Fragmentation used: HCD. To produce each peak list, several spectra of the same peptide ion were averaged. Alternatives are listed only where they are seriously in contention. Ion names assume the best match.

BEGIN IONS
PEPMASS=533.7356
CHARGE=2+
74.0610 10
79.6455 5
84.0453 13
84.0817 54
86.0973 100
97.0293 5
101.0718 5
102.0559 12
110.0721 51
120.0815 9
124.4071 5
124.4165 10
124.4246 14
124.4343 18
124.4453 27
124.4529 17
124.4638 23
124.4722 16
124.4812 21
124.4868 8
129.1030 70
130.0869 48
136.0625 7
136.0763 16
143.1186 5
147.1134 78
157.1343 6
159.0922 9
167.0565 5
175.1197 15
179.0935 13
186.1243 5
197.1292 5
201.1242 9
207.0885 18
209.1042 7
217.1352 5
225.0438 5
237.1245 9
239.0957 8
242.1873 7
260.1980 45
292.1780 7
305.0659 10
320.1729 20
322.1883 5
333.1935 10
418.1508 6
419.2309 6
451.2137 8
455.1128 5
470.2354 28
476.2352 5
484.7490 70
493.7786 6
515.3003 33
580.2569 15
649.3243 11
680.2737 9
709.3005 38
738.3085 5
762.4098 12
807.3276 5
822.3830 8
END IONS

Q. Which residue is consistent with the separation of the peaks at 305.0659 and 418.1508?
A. The spacing comes out at 113.0849. That corresponds to leucine or isoleucine (L/I), residue mass 113.0841.

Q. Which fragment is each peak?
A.
mz,ion
147.11,y1
260.20,y2
649.32,y5
762.41,y6
305.07,b2
418.15,b3
129.10,y1-H2O
130.09,y1-NH3
242.19,y2-H2O
484.75,prec-H3PO4²⁺
84.05,Imm-E-H2O
84.08,Imm-K-NH3
86.10,Imm-L/I
102.06,Imm-E
110.07,Imm-H

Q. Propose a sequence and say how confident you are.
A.
  SH[+79.9663]LMEELK (99%)

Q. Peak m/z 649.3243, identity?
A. What appears at m/z 649.3243 is y5, namely the last 5 residues (MEELK), charge 1+.